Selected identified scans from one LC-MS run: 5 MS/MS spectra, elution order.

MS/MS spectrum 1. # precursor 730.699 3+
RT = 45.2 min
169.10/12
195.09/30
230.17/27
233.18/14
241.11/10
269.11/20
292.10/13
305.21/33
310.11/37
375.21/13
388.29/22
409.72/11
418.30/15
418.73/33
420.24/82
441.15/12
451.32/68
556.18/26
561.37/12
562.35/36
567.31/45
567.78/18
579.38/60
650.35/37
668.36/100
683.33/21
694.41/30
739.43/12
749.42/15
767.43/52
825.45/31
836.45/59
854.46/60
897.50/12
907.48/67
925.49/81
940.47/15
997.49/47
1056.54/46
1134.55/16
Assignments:
195.09,HG internal
241.11,MH-28 internal
269.11,MH internal
305.21,cleaved tag
310.11,HGD internal
420.24,b_1
441.15,MHGD internal
451.32,y_1
561.37,y_2-18
562.35,y_2-17
567.31,b_2
567.78,y_7(2+)
579.38,y_2
650.35,b_3-18
668.36,b_3
683.33,b_10(2+)
694.41,y_3
739.43,a_4
749.42,b_4-18
767.43,b_4
825.45,y_4
836.45,b_5-18
854.46,b_5
897.50,a_6
907.48,b_6-18
925.49,b_6
940.47,y_5
997.49,y_6
1056.54,b_7
1134.55,y_7
Top candidate: (tmtpro)-DFTVSAMHGDMDQK(tmtpro)
How sure: 99%
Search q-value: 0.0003 | Species: Rattus norvegicus | Precursor neutral mass: 2189.075 Da

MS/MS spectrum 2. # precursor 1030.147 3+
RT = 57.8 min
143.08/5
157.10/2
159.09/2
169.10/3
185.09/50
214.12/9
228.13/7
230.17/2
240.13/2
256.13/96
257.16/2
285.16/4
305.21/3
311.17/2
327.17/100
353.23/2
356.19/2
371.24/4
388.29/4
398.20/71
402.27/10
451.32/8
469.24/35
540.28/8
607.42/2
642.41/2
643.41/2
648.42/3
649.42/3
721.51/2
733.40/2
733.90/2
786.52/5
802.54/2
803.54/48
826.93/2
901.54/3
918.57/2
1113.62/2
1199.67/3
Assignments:
143.08,AA internal
157.10,a_2
159.09,immonium W
185.09,b_2
214.12,AAA internal
228.13,a_3
256.13,b_3
285.16,AAAA internal
305.21,cleaved tag
327.17,b_4
353.23,PVR internal
398.20,b_5
402.27,y_4(2+)
451.32,y_1
469.24,b_6
540.28,b_7
607.42,y_2
786.52,y_4-17
803.54,y_4
901.54,y_5-17
918.57,y_5
Top candidate: (ac)-AAAAAAAAGDSDSWDADTFSM(ox)EDPVRK(tmtpro)
How sure: 90%
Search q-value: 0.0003 | Species: Rattus norvegicus | Precursor neutral mass: 3087.419 Da

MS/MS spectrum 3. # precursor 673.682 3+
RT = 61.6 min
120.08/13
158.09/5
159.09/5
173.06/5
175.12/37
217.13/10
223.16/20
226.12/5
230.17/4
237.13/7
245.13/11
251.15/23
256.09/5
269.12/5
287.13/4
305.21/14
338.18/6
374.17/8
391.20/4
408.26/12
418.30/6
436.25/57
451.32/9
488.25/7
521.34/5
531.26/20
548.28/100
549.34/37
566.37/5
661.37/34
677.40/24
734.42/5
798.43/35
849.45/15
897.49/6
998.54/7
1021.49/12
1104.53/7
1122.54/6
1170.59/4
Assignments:
120.08,immonium F
158.09,y_1-17
173.06,GD internal
175.12,y_1
217.13,PF-28 internal
223.16,HL-28 internal
226.12,y_3(2+)
237.13,VH internal
245.13,PF internal
251.15,HL internal
287.13,y_2-17
305.21,cleaved tag
338.18,TVH internal
374.17,PFE internal
408.26,a_1
436.25,b_1
521.34,a_2
531.26,y_4-17
548.28,y_4
549.34,b_2
661.37,y_5
677.40,b_3
734.42,b_4
798.43,y_6
849.45,b_5
897.49,y_7
998.54,y_8
1021.49,b_7
1104.53,b_8-18
1122.54,b_8
1170.59,y_10
Top candidate: (tmtpro)-MLQGDGDTVHLPFER
How sure: 99%
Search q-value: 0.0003 | Species: Rattus norvegicus | Precursor neutral mass: 2018.024 Da

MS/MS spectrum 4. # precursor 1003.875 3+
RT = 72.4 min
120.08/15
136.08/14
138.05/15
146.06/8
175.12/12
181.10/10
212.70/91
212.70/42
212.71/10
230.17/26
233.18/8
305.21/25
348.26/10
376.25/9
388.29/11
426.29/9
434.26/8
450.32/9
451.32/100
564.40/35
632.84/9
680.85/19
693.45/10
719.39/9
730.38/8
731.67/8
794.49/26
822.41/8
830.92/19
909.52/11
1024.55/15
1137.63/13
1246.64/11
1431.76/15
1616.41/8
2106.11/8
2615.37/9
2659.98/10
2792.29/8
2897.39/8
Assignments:
305.21,cleaved tag
451.32,y_1
564.40,y_2
680.85,b_8(2+)
693.45,y_3
730.38,b_9(2+)
794.49,y_4
822.41,b_11-17(2+)
830.92,b_11(2+)
909.52,y_5
1024.55,y_6
1137.63,y_7
1246.64,b_7
Top candidate: (tmtpro)-WRVENQENVSNLVIDDTELK(tmtpro)
How sure: 99%
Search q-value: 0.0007 | Species: Rattus norvegicus | Precursor neutral mass: 3008.603 Da

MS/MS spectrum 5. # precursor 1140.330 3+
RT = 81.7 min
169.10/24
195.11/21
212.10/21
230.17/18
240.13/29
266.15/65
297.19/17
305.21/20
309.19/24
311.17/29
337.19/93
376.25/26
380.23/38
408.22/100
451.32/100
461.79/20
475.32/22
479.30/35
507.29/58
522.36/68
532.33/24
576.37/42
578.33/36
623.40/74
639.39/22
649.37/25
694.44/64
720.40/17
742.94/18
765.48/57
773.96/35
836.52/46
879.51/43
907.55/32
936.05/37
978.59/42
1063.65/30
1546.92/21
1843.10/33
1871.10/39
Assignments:
212.10,PGG internal
240.13,PAA internal
266.15,PPA internal
305.21,cleaved tag
311.17,PAAA internal
337.19,PPAA internal
376.25,b_1
408.22,PPAAA internal
451.32,y_1
475.32,b_2
507.29,PPAAAV internal
522.36,y_2
576.37,b_3
623.40,y_3
694.44,y_4
742.94,y_14(2+)
765.48,y_5
836.52,y_6
907.55,y_7
978.59,y_8
1063.65,b_8-64
1546.92,b_13-64
1871.10,b_17-64
Top candidate: (tmtpro)-AVTPPM(ox)PLLTPATPGGLPPAAAVAAAAATAK(tmtpro)
How sure: 90%
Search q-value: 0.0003 | Species: Rattus norvegicus | Precursor neutral mass: 3417.968 Da

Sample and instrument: The sample analysed here came from Rattus norvegicus. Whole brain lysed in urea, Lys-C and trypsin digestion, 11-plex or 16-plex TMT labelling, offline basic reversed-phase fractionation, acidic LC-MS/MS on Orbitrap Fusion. The proteins were cleaved with trypsin. Mass spectrometer Orbitrap Fusion, fragmentation HCD.